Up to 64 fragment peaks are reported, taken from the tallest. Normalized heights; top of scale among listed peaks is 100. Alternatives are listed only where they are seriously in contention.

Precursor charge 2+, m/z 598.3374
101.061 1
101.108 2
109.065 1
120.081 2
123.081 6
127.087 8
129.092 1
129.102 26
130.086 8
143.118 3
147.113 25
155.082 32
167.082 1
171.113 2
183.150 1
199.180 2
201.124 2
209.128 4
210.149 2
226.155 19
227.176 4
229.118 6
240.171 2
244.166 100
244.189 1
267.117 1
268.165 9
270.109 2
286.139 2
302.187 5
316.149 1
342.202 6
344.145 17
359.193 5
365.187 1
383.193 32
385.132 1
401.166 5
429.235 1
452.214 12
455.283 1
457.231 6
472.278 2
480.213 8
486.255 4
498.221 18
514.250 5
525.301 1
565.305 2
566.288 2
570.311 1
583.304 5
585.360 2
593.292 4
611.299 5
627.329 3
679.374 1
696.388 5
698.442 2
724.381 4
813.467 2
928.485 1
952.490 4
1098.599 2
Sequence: PGLDDLLLDPK
Match probability: 90%
Modified residues: none | Molecular formula: C54H90N12O18 | Calculated monoisotopic mass: 1194.6496 Da | Precursor error: +8.9 ppm | Explained intensity: 86% | Source protein: phosphoenolpyruvate carboxykinase (ATP) (ptpepck, F1SXA3) | Location: 560-570 | Species: Phaeodactylum tricornutum | Measured neutral mass: 1194.660 Da | Peptide ends: one end was not made by the enzyme
Annotated peaks: 147.113 y1; 244.166 y2; 359.193 y3; 472.278 y4; 585.360 y5; 698.442 y6; 813.467 y7; 928.485 y8; 1098.599 y10; 155.082 b2; 268.165 b3; 383.193 b4; 498.221 b5; 611.299 b6; 724.381 b7; 952.490 b9; 129.102 y1-H2O; 130.086 y1-NH3; 226.155 y2-H2O; 365.187 b4-H2O; 480.213 b5-H2O; 593.292 b6-H2O; 127.087 a2; 240.171 a3; 583.304 a6; 696.388 a7; 143.118 internal-GL-CO; 171.113 internal-GL; 199.180 internal-LL-CO; 201.124 internal-LD-CO; 227.176 internal-LL; 229.118 internal-LD; 286.139 internal-GLD; 342.202 internal-DLL; 344.145 internal-LDD; 401.166 internal-GLDD; 455.283 internal-DLLL; 457.231 internal-LDDL; 101.108 Imm-K

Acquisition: Taxon: Phaeodactylum tricornutum. The study provides a reference proteome of the model diatom Phaeodactylum tricornutum under nitrogen shortage. Cells were grown for 7 days in triplicate flasks in nitrogen-rich (10N10P) or nitrate-free (00N10P) artificial seawater medium, and proteomes were compared by label-free quantitative proteomics. Sample conditions: strain: Pt1 CCMP2561; material: cells; time: 7 days. Digestion: trypsin. Acquisition: HCD on Q Exactive HF.